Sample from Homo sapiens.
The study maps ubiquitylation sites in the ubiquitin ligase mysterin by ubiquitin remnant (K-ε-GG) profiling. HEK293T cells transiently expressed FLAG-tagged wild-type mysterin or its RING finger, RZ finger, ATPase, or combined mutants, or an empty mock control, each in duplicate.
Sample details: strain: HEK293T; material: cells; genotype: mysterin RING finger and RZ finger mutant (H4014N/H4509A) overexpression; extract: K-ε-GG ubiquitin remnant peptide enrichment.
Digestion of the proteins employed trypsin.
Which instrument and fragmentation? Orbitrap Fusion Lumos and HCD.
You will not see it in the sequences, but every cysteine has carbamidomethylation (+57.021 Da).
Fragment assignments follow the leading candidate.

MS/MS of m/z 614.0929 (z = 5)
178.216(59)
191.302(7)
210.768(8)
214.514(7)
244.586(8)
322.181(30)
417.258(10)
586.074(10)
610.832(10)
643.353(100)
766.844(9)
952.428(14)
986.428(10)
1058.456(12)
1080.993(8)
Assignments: 417.26 y2 +K[GG]R, 643.35 y4 +PE, 322.18 y4 2+, 766.84 b13 2+, 986.43 b17-H2O 2+
Peptide: MSSEMHSLHNHLQSPWSTSFVPEK[GG]R 60%
Neutral mass: 3065.428 Da